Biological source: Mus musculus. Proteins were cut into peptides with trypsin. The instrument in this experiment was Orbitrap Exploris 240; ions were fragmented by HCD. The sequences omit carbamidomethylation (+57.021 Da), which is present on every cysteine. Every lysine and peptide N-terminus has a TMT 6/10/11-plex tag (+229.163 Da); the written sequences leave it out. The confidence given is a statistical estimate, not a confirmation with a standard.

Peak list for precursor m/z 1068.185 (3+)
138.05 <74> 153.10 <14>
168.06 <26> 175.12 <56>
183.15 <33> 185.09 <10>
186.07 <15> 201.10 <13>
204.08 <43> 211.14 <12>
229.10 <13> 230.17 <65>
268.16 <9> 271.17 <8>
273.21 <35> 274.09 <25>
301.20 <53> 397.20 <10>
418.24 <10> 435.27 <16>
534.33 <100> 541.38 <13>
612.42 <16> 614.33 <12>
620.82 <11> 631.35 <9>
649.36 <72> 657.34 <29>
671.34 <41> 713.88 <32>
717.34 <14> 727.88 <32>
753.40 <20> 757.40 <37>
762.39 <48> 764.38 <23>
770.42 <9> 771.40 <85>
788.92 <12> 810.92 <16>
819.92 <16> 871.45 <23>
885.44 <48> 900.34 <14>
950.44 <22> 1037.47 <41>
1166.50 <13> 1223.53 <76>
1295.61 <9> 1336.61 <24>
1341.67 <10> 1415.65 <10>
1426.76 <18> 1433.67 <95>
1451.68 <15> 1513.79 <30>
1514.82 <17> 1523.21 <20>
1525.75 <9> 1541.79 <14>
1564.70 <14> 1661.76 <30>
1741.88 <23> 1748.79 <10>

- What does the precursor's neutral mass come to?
  The calculation (m/z − 1.00728) × 3 returns 3201.533 Da.

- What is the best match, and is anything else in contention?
  APSERPGTSAGTLSPMPLGESGEDDVFLR [99%]

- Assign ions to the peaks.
  y4 534.33, y13 1433.67, b14^2 771.40, y11 1223.53, y5 649.36, intact tag 230.17, y1 175.12, b1 301.20, b14-H2O^2 762.39, b16^2 885.44, y9 1037.47, b12^2 671.34, a1 273.21, int PL-CO 183.15, b13^2 727.88, y15 1661.76, a14 1513.79, y12 1336.61, y6 764.38, y8 950.44, b5-NH3 753.40, y3 435.27, b15-H2O^2 810.92, b15^2 819.92, y28^2 1451.68, y14 1564.70, b14 1541.79, y13^2 717.34, int PM 229.10, int PM-CO 201.10, b4 614.33, int PL 211.14, b11^2 620.82, int PLGE 397.20, y13-H2O 1415.65, b12 1341.67, y3-NH3 418.24, y16 1748.79, int PS 185.09, int PLG 268.16, b5 770.42, y5-H2O 631.35, y2-NH3 271.17

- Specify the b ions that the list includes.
  b1, b4, b5, b11, b12, b13, b14, b15 and b16.

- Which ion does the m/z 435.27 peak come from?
  m/z 435.27, ion y3, the last 3 residues (FLR), charge 1+.